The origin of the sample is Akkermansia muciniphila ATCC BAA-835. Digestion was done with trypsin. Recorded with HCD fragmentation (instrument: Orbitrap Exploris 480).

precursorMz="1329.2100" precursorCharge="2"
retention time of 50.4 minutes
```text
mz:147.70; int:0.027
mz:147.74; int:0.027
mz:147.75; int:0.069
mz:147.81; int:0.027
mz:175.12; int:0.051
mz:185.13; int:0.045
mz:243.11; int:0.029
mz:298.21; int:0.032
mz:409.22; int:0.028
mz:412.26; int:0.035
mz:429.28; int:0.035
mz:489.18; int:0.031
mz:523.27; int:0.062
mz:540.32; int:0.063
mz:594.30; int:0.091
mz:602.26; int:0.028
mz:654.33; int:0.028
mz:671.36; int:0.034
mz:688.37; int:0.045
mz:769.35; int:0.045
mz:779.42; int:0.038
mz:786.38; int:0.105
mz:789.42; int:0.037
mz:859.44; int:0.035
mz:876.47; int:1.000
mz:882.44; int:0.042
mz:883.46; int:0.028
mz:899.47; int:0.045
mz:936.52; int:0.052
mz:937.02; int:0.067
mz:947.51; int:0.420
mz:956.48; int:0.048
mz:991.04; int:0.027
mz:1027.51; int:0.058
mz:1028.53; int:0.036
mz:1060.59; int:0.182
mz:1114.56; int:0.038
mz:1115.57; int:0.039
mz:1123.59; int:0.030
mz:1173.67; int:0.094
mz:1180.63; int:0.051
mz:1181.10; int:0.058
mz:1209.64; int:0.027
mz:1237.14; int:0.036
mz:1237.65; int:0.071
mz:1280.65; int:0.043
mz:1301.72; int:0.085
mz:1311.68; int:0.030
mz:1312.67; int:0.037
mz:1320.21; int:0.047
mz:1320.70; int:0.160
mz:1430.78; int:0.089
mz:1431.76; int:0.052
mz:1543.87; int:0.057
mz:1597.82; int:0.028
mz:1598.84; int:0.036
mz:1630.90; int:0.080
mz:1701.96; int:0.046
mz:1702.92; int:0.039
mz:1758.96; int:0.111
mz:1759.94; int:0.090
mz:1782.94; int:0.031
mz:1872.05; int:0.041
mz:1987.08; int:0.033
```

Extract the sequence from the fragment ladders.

Precursor m/z = 1329.2100, charge = 2+, neutral mass = 2656.405 Da.

y-ion ladder, read starting at the C-terminus, from H2O plus a proton (19.018):
y1 175.12: +156.10 = R
y3 409.22: +234.10 = a gap that fits A + Y, or F + S, or H + P (order open)
y4 523.27: +114.05 = N
y5 594.30: +71.03 = A
y7 779.42: +185.12 = a gap that fits G + K (order open)
y8 876.47: +97.05 = P
y9 947.51: +71.04 = A
y10 1060.59: +113.08 = L/I
y11 1173.67: +113.08 = L/I
y12 1301.72: +128.05 = Q
y13 1430.78: +129.06 = E
y14 1543.87: +113.09 = L/I
y15 1630.90: +87.03 = S
y? 1758.96: +128.06 = a gap that fits Q, or A + G (order open)
y? 1872.05: +113.09 = L/I
y? 1987.08: +115.03 = D
The whole peptide (MH+) lies 670.33 above the last y ion, matching an unassigned stretch

Reading the b ions from the N-terminus, with a proton (1.007) as the start:
b2 185.13: +184.12 = a gap that fits A + L/I (order open)
b3 298.21: +113.08 = L/I
b4 412.26: +114.05 = N
b5 540.32: +128.06 = Q
b6 671.36: +131.04 = M
b7 786.38: +115.02 = D
b8 899.47: +113.09 = L/I
b9 956.48: +57.01 = G
b10 1027.51: +71.03 = A
b11 1114.56: +87.05 = S
b? 1597.82: +483.26 = an unassigned stretch

Putting the steps together: <gap 184.12>LNQMDLGASLEQLLAP<gap 185.12>AN<gap 234.10>R. This is not a full sequence. Read L as L or I.

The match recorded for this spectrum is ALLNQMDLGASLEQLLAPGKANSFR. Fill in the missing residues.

- AL: calculated 184.121, observed 184.12
- GK: calculated 185.116, observed 185.12
- SF: calculated 234.100, observed 234.10
Its calculated mass is 2656.401 Da, and the precursor gives 2656.405.

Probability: 99%
Peak assignments: {"175.12": "y1", "185.13": "b2", "243.11": "internal NQ", "298.21": "b3", "409.22": "y3", "412.26": "b4", "489.18": "internal NQMD", "523.27": "y4", "540.32": "b5", "594.30": "y5", "654.33": "b6-NH3", "671.36": "b6", "769.35": "b7-NH3", "779.42": "y7", "786.38": "b7", "859.44": "y8-NH3", "876.47": "y8", "882.44": "b8-NH3", "899.47": "b8", "936.52": "y18 2+", "937.02": "y18 2+ M+1", "947.51": "y9", "956.48": "b9", "1027.51": "b10", "1060.59": "y10", "1114.56": "b11", "1115.57": "b11 M+1", "1123.59": "y21 2+", "1173.67": "y11", "1209.64": "b12-H2O", "1237.14": "y23 2+", "1237.65": "y23 2+ M+1", "1301.72": "y12", "1320.21": "precursor-H2O 2+", "1320.70": "precursor-NH3 2+", "1430.78": "y13", "1543.87": "y14", "1597.82": "b15", "1598.84": "b15 M+1", "1630.90": "y15", "1701.96": "y16", "1758.96": "y17", "1872.05": "y18", "1987.08": "y19"}